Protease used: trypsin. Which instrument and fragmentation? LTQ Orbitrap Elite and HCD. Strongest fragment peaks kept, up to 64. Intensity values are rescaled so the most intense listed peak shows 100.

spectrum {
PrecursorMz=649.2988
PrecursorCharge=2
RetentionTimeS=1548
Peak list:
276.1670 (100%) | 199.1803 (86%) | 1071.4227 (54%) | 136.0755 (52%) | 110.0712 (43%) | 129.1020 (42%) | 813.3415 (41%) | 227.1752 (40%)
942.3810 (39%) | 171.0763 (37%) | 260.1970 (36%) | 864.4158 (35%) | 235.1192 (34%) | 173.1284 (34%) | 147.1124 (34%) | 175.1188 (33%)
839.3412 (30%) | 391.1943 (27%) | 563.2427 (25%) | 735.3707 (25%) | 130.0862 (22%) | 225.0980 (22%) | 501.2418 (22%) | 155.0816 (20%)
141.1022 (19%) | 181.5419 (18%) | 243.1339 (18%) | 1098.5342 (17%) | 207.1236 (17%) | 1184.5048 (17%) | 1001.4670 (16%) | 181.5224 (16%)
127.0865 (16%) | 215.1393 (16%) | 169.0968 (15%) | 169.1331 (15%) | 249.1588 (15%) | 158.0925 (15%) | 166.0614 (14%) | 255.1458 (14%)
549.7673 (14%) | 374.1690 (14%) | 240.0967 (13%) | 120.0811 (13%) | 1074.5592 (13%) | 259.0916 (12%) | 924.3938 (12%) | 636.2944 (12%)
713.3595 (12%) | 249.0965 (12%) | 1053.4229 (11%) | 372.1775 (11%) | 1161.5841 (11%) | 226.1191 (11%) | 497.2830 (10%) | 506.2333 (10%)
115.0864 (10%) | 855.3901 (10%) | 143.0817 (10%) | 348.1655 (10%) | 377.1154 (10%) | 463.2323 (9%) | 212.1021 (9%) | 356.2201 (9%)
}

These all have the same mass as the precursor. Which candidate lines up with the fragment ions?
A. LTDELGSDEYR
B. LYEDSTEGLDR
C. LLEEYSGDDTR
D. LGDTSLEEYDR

Answer C: LLEEYSGDDTR. Matches (b and y ions) = 3 for A, 2 for B, 10 for C and 2 for D.

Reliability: secure
Explained peaks: 276.1670 y2 | 199.1803 a2 | 1071.4227 y9 | 136.0755 immonium Y | 813.3415 y7 | 227.1752 b2 | 942.3810 y8 | 175.1188 y1 | 391.1943 y3 | 563.2427 y5 | 1184.5048 y10 | 158.0925 y1-NH3 | 374.1690 y3-NH3 | 1053.4229 y9-H2O | 372.1775 int(LEE) | 356.2201 b3